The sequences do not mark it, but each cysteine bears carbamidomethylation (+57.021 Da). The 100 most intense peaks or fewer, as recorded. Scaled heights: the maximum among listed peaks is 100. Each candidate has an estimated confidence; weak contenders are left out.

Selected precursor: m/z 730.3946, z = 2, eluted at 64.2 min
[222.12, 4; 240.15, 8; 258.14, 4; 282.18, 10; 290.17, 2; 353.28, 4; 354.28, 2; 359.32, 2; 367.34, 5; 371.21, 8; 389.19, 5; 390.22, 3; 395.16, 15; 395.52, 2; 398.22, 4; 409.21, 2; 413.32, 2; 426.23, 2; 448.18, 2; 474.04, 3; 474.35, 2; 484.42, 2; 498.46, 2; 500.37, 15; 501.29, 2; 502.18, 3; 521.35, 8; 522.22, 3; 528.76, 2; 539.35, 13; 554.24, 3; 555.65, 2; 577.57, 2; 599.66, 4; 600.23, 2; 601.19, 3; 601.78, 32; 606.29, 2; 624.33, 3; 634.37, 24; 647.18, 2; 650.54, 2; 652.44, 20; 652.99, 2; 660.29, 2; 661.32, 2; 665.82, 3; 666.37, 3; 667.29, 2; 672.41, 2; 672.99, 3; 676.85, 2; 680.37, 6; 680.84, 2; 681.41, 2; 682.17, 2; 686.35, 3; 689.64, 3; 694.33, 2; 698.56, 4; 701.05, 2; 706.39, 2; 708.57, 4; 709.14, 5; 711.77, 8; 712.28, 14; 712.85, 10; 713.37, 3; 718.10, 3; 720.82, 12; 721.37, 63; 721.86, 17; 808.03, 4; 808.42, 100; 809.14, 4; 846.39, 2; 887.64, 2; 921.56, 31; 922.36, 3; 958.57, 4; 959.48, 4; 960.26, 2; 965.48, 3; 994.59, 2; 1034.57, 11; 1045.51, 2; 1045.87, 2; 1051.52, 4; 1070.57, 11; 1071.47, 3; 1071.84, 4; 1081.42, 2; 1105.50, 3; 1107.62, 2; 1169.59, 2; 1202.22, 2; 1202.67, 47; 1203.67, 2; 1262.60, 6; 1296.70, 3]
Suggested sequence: EKPAIIPSFNTSR
How sure: near certain, 99%
Also possible: -
Modified residues: none | Calculated monoisotopic mass: 1458.7831 Da | Precursor error: -5.8 ppm | Share of listed intensity explained: 55% | Protein match: Uncharacterized protein (AB1Y20_018303, A0AB34JRV2) | Neutral mass: 1458.775 Da
Marked peaks: 240.15: b2-H2O; 258.14: b2; 398.22: a4; 426.23: b4; 521.35: b5-H2O; 539.35: b5; 601.78: y11++; 624.33: y5; 634.37: b6-H2O; 652.44: b6; 721.37: p-H2O++; 808.42: y7; 921.56: y8; 922.36: y8 isotope; 965.48: b9-H2O; 1034.57: y9; 1202.67: y11; 1203.67: y11 isotope

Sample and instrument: Source species: Prymnesium parvum. Sample conditions: strain: 12B1; material: lyophilized cell pellet; extract: tryptic peptides (urea/SDS lysate). Protease used: trypsin. Recorded with CID fragmentation (instrument: Orbitrap Fusion). Expect fragment mass errors of up to 0.5 m/z.